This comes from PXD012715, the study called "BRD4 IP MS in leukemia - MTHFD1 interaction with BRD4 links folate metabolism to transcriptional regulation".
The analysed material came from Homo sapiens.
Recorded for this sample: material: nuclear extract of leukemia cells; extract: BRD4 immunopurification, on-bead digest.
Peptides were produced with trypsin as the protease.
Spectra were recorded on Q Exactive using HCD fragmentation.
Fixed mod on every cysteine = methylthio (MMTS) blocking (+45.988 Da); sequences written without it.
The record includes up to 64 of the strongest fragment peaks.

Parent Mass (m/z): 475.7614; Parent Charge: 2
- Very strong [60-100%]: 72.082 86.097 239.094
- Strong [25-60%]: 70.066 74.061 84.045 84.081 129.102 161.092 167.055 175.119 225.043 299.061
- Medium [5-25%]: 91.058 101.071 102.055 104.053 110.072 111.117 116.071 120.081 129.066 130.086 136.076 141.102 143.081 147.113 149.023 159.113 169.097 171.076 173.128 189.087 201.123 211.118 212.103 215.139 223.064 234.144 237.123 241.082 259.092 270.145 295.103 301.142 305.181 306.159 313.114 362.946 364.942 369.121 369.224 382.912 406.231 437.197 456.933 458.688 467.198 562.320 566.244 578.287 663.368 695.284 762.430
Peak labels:
ion	m/z
y1 +K	147.113
y2 +S	234.144
y3 +A	305.181
y4 +T	406.231
y6 +GV	562.320
y7 +T	663.368
y8 +V	762.430
b2 +TS	189.087
y1-H2O	129.102
y1-NH3	130.086
b2-H2O	171.076
b3-H2O	270.145
a1	74.061
a2	161.092
immonium V	72.082
immonium K-NH3	84.081
Candidates, best first:
  TSVTGVTASK [99%]
Formula: C39H71N11O16
Theoretical neutral mass: 949.5080 Da
Intensity explained: 30%
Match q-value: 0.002
Protein's organism: Homo sapiens
Neutral mass: 949.508 Da